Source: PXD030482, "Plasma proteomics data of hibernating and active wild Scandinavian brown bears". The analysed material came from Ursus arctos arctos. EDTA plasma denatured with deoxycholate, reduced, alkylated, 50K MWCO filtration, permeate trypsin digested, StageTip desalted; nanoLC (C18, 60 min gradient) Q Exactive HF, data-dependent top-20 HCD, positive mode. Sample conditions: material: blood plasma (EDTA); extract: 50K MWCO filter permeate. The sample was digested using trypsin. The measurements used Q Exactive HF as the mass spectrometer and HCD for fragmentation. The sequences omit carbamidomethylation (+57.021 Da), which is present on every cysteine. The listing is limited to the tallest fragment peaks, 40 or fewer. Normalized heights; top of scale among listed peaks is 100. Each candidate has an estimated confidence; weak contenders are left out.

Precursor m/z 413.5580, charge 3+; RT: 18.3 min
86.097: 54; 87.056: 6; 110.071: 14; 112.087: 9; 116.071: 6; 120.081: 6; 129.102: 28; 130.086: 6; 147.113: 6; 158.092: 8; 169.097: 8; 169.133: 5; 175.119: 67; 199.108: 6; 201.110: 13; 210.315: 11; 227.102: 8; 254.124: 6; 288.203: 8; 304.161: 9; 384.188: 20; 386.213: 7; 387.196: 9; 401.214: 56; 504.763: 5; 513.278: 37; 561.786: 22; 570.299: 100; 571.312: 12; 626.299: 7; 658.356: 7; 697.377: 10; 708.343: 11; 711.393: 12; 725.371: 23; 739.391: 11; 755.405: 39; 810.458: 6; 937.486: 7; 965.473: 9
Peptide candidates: not identified
Neutral mass: 1237.652 Da